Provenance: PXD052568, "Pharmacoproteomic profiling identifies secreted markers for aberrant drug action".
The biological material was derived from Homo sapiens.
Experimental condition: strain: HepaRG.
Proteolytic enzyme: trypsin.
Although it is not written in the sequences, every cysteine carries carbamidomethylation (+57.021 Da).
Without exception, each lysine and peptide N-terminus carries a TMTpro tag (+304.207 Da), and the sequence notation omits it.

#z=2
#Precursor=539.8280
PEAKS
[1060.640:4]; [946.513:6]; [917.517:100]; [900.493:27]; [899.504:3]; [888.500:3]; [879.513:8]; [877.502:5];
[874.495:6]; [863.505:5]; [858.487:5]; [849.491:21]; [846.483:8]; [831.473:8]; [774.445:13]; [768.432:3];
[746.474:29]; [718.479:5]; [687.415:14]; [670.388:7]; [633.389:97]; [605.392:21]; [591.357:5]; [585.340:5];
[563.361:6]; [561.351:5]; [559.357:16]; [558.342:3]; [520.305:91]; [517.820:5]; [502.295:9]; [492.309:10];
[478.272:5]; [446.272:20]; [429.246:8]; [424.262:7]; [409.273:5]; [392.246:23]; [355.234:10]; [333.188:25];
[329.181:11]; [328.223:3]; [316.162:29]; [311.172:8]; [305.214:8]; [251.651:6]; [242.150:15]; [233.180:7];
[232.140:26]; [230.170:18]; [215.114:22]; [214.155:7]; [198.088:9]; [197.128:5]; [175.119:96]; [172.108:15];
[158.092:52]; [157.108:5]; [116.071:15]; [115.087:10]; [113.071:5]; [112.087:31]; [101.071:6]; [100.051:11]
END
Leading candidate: SQLLTGR
Conf.: near certain, 99%
Calculated monoisotopic mass: 1077.6467 Da
Precursor error: -4.9 ppm
Matched intensity: 64%
Observed mass: 1077.641 Da
Peak labels: 633.39 [b3]; 175.12 [y1]; 520.31 [b2]; 158.09 [y1-NH3]; 112.09 [imm(R-NH3)]; 316.16 [y3-NH3]; 746.47 [b4]; 232.14 [y2]; 333.19 [y3]; 392.25 [b1]; 215.11 [y2-NH3]; 605.39 [a3]; 446.27 [y4]; 559.36 [y5]; 242.15 [int(QL)]; 687.42 [y6]; 355.23 [int(QLL)]; 492.31 [a2]; 502.30 [b2-H2O]; 429.25 [y4-NH3]; 305.21 [cleaved tag]; 670.39 [y6-NH3]; 214.16 [int(QL-CO)]; 101.07 [imm(Q)]; 718.48 [a4]; 157.11 [y1-H2O]; 328.22 [int(LLT)]